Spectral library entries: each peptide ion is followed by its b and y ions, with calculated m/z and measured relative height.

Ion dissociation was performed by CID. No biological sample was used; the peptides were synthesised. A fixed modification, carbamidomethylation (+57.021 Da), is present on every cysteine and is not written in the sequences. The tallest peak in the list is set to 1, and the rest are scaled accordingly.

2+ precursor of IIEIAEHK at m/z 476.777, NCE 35
147.113 : 0.02 "y_1",
227.175 : 0.27 "b_2",
284.172 : 0.06 "y_2",
356.218 : 0.13 "b_3",
363.693 : 0.09 "y_6++",
403.724 : 0.02 "b_7++",
413.214 : 0.05 "y_3",
420.235 : 0.15 "y_7++",
469.302 : 0.06 "b_4",
484.251 : 0.10 "y_4",
540.339 : 0.02 "b_5",
597.336 : 0.24 "y_5",
669.382 : 0.03 "b_6",
726.378 : 1.00 "y_6",
806.441 : 0.05 "b_7",
839.462 : 0.07 "y_7"

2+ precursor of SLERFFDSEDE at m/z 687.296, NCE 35
263.087 : 0.33 "y_2",
390.706 : 0.02 "b_6++",
392.130 : 0.06 "y_3",
448.219 : 0.08 "b_7++",
479.162 : 0.18 "y_4",
486.267 : 0.22 "b_4",
491.735 : 0.01 "b_8++",
556.256 : 0.26 "b_9++",
594.189 : 0.37 "y_5",
613.770 : 1.00 "b_10++",
633.336 : 0.26 "b_5",
643.780 : 0.38 "y_10++",
741.257 : 0.23 "y_6",
780.404 : 0.67 "b_6",
888.326 : 0.14 "y_7",
895.431 : 0.49 "b_7",
982.463 : 0.31 "b_8",
1044.427 : 0.04 "y_8",
1111.505 : 0.49 "b_9",
1173.469 : 0.10 "y_9",
1226.532 : 0.21 "b_10"

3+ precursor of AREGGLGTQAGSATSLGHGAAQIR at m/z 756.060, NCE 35
288.203 : 0.03 "y_2",
357.188 : 0.03 "b_3",
371.696 : 0.05 "b_8++",
376.712 : 0.27 "y_7++",
405.222 : 0.10 "y_8++",
414.210 : 0.02 "b_4",
416.262 : 0.05 "y_3",
435.725 : 0.02 "b_9++",
461.764 : 0.08 "y_9++",
471.231 : 0.07 "b_5",
487.299 : 0.16 "y_4",
499.754 : 0.02 "b_11++",
505.281 : 0.07 "y_10++",
543.270 : 0.05 "b_12++",
555.804 : 0.12 "y_11++",
558.336 : 0.16 "y_5",
578.789 : 0.09 "b_13++",
584.315 : 0.12 "b_6",
591.323 : 0.12 "y_12++",
615.357 : 0.92 "y_6",
629.313 : 0.09 "b_14++",
634.839 : 0.05 "y_13++",
641.337 : 0.14 "b_7",
663.350 : 0.22 "y_14++",
672.829 : 0.05 "b_15++",
698.868 : 0.10 "y_15++",
729.371 : 0.11 "b_16++",
742.384 : 0.15 "b_8",
752.416 : 0.02 "y_7",
809.438 : 1.00 "y_8",
813.421 : 0.10 "y_17++",
826.411 : 0.37 "b_18++",
841.932 : 0.10 "y_18++",
854.922 : 0.22 "b_19++",
870.443 : 0.13 "b_9",
890.440 : 0.17 "b_20++",
898.474 : 0.03 "y_19++",
922.522 : 0.24 "y_9",
925.959 : 0.12 "b_21++",
926.985 : 0.07 "y_20++",
941.480 : 0.16 "b_10",
955.496 : 0.07 "y_21++",
989.988 : 0.20 "b_22++",
998.501 : 0.09 "b_11",
1009.554 : 0.30 "y_10",
1020.017 : 0.08 "y_22++",
1046.530 : 0.18 "b_23++",
1085.533 : 0.11 "b_12",
1110.601 : 0.22 "y_11",
1156.571 : 0.12 "b_13",
1181.639 : 0.07 "y_12",
1257.618 : 0.05 "b_14",
1268.671 : 0.04 "y_13",
1325.692 : 0.05 "y_14",
1344.650 : 0.04 "b_15",
1396.729 : 0.02 "y_15",
1457.734 : 0.07 "b_16",
1514.756 : 0.15 "b_17"

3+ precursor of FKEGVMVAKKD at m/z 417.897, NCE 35
134.045 : 0.05 "y_1",
203.110 : 0.05 "b_3++",
231.621 : 0.18 "b_4++",
262.140 : 0.15 "y_2",
276.171 : 0.21 "b_2",
281.155 : 0.19 "b_5++",
346.675 : 0.35 "b_6++",
390.235 : 0.15 "y_3",
396.210 : 0.12 "b_7++",
405.213 : 0.08 "b_3",
424.239 : 0.09 "y_8++",
431.728 : 0.01 "b_8++",
461.272 : 0.61 "y_4",
462.235 : 0.14 "b_4",
488.760 : 1.00 "y_9++",
495.776 : 0.03 "b_9++",
552.808 : 0.32 "y_10++",
559.823 : 0.10 "b_10++",
560.340 : 0.59 "y_5",
561.303 : 0.35 "b_5",
691.381 : 0.14 "y_6",
692.344 : 0.30 "b_6",
791.412 : 0.03 "b_7",
862.449 : 0.01 "b_8",
990.544 : 0.02 "b_9"

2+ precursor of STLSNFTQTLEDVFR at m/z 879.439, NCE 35
302.171 : 0.01 "b_3",
322.187 : 0.48 "y_2",
389.203 : 0.09 "b_4",
421.256 : 0.30 "y_3",
440.232 : 0.06 "y_7++",
503.246 : 0.09 "b_5",
504.261 : 0.07 "y_8++",
536.283 : 0.70 "y_4",
554.785 : 0.11 "y_9++",
628.320 : 0.08 "y_10++",
650.314 : 0.25 "b_6",
665.325 : 0.80 "y_5",
685.341 : 0.10 "y_11++",
728.857 : 0.23 "y_12++",
751.362 : 0.18 "b_7",
778.409 : 0.66 "y_6",
785.399 : 0.62 "y_13++",
980.468 : 0.23 "b_9",
1007.516 : 0.45 "y_8",
1093.552 : 0.11 "b_10",
1108.563 : 1.00 "y_9",
1222.595 : 0.25 "b_11",
1255.632 : 0.41 "y_10",
1337.622 : 0.16 "b_12",
1369.675 : 0.25 "y_11",
1436.690 : 0.24 "b_13",
1456.707 : 0.19 "y_12",
1569.791 : 0.02 "y_13",
1583.759 : 0.17 "b_14"

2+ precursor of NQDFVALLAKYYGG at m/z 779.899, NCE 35
243.109 : 0.03 "b_2",
296.124 : 0.12 "y_3",
358.136 : 0.07 "b_3",
459.187 : 0.12 "y_4",
478.266 : 0.01 "y_9++",
505.204 : 0.10 "b_4",
527.800 : 0.02 "y_10++",
550.809 : 0.08 "b_10++",
587.282 : 0.74 "y_5",
601.334 : 0.02 "y_11++",
604.273 : 0.18 "b_5",
632.340 : 0.53 "b_11++",
658.320 : 1.00 "y_6",
675.310 : 0.17 "b_6",
713.872 : 0.65 "b_12++",
722.877 : 0.05 "y_13++",
742.383 : 0.24 "b_13++",
771.404 : 0.55 "y_7",
788.394 : 0.11 "b_7",
884.488 : 0.59 "y_8",
901.478 : 0.48 "b_8",
955.525 : 0.69 "y_9",
972.515 : 0.51 "b_9",
1054.593 : 0.24 "y_10",
1100.610 : 0.22 "b_10",
1201.662 : 0.08 "y_11",
1263.673 : 0.70 "b_11",
1316.688 : 0.11 "y_12",
1426.737 : 0.03 "b_12"

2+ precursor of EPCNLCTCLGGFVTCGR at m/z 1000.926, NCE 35
387.133 : 0.01 "b_3",
392.171 : 0.18 "y_3",
427.203 : 0.04 "y_8++",
483.745 : 0.03 "y_9++",
493.219 : 0.63 "y_4",
501.176 : 0.02 "b_4",
592.287 : 0.48 "y_5",
614.260 : 0.06 "b_5",
694.299 : 0.02 "y_12++",
739.356 : 0.27 "y_6",
750.841 : 0.03 "y_13++",
774.291 : 0.03 "b_6",
796.377 : 0.37 "y_7",
807.863 : 0.02 "y_14++",
853.398 : 1.00 "y_8",
875.339 : 0.03 "b_7",
887.878 : 0.09 "y_15++",
936.405 : 0.08 "y_16++",
966.483 : 0.28 "y_9",
1035.369 : 0.01 "b_8",
1126.513 : 0.39 "y_10",
1148.453 : 0.06 "b_9",
1205.475 : 0.03 "b_10",
1227.561 : 0.52 "y_11",
1262.496 : 0.02 "b_11",
1387.592 : 0.63 "y_12",
1409.565 : 0.04 "b_12",
1500.676 : 0.11 "y_13",
1508.633 : 0.05 "b_13",
1614.719 : 0.04 "y_14",
1769.711 : 0.01 "b_15",
1826.733 : 0.02 "b_16"

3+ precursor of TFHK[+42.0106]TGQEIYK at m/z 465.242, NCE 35
147.113 : 0.17 "y_1",
249.123 : 0.11 "b_2",
276.655 : 0.03 "y_4++",
278.648 : 0.06 "b_4++",
310.176 : 0.35 "y_2",
329.171 : 0.27 "b_5++",
340.684 : 0.07 "y_5++",
357.682 : 0.25 "b_6++",
369.195 : 0.06 "y_6++",
386.182 : 0.13 "b_3",
419.719 : 0.15 "y_7++",
421.711 : 0.41 "b_7++",
423.260 : 0.41 "y_3",
486.233 : 0.30 "b_8++",
504.772 : 0.28 "y_8++",
542.775 : 0.28 "b_9++",
552.303 : 1.00 "y_4",
556.288 : 0.13 "b_4",
573.301 : 0.92 "y_9++",
624.306 : 0.17 "b_10++",
646.835 : 0.44 "y_10++",
657.336 : 0.10 "b_5",
680.361 : 0.34 "y_5",
714.357 : 0.10 "b_6",
737.383 : 0.39 "y_6",
838.430 : 0.08 "y_7",
842.416 : 0.06 "b_7",
971.458 : 0.04 "b_8",
1084.542 : 0.02 "b_9"

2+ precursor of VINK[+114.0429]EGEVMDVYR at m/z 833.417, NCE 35
327.203 : 0.04 "b_3",
338.182 : 0.21 "y_2",
437.251 : 0.26 "y_3",
442.727 : 0.01 "b_7++",
549.250 : 0.01 "y_9++",
552.278 : 0.33 "y_4",
557.782 : 0.01 "b_9++",
569.341 : 0.12 "b_4",
615.295 : 0.01 "b_10++",
670.319 : 0.21 "y_10++",
683.318 : 0.45 "y_5",
698.383 : 0.34 "b_5",
727.341 : 1.00 "y_11++",
746.361 : 0.02 "b_12++",
755.405 : 0.07 "b_6",
782.387 : 0.39 "y_6",
783.883 : 0.14 "y_12++",
884.447 : 0.13 "b_7",
911.429 : 0.14 "y_7",
968.451 : 0.96 "y_8",
983.516 : 0.24 "b_8",
1097.493 : 0.66 "y_9",
1114.556 : 0.13 "b_9",
1229.583 : 0.14 "b_10",
1328.651 : 0.14 "b_11",
1339.631 : 0.10 "y_10",
1453.674 : 0.08 "y_11",
1491.715 : 0.09 "b_12"

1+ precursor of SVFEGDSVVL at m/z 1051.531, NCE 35
334.176 : 0.02 "b_3",
463.219 : 0.02 "b_4",
520.240 : 0.02 "b_5",
589.319 : 0.03 "y_6",
635.267 : 0.21 "b_6",
718.362 : 0.07 "y_7",
722.299 : 0.10 "b_7",
821.368 : 0.92 "b_8",
865.430 : 0.13 "y_8",
920.436 : 1.00 "b_9"

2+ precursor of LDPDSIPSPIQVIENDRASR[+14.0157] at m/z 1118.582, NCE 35
503.305 : 0.02 "y_4",
798.429 : 0.01 "y_14++",
898.487 : 0.28 "y_16++",
1004.527 : 1.00 "y_18++"

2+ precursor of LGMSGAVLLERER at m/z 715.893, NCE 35
302.153 : 0.04 "b_3",
304.162 : 0.25 "y_2",
389.185 : 0.04 "b_4",
408.240 : 0.07 "y_6++",
446.207 : 0.05 "b_5",
457.775 : 0.16 "y_7++",
460.263 : 0.67 "y_3",
493.293 : 0.11 "y_8++",
517.244 : 0.11 "b_6",
521.804 : 0.60 "y_9++",
564.316 : 0.05 "b_11++",
565.320 : 0.29 "y_10++",
589.305 : 0.18 "y_4",
616.312 : 0.58 "b_7",
628.837 : 0.03 "b_12++",
630.840 : 0.41 "y_11++",
659.351 : 0.71 "y_12++",
702.389 : 0.28 "y_5",
729.396 : 0.16 "b_8",
815.473 : 0.26 "y_6",
842.480 : 0.09 "b_9",
914.542 : 0.13 "y_7",
971.523 : 0.17 "b_10",
985.579 : 0.05 "y_8",
1042.600 : 0.13 "y_9",
1127.624 : 0.20 "b_11",
1129.632 : 0.09 "y_10",
1256.667 : 1.00 "b_12",
1260.673 : 0.01 "y_11"

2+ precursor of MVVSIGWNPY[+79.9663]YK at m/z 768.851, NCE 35
231.116 : 0.03 "b_2",
310.176 : 0.03 "y_2",
330.185 : 0.06 "b_3",
417.217 : 0.05 "b_4",
530.301 : 0.09 "b_5",
553.206 : 0.06 "y_3",
560.747 : 0.03 "y_8++",
587.322 : 0.07 "b_6",
604.263 : 0.05 "y_9++",
650.259 : 0.60 "y_4",
653.797 : 0.42 "y_10++",
703.331 : 0.03 "y_11++",
764.302 : 0.01 "y_5",
887.444 : 0.16 "b_8",
950.381 : 0.28 "y_6",
984.497 : 0.01 "b_9",
1007.402 : 1.00 "y_7",
1120.486 : 0.13 "y_8",
1207.518 : 0.29 "y_9",
1227.527 : 0.05 "b_10",
1306.587 : 0.09 "y_10",
1390.590 : 0.03 "b_11"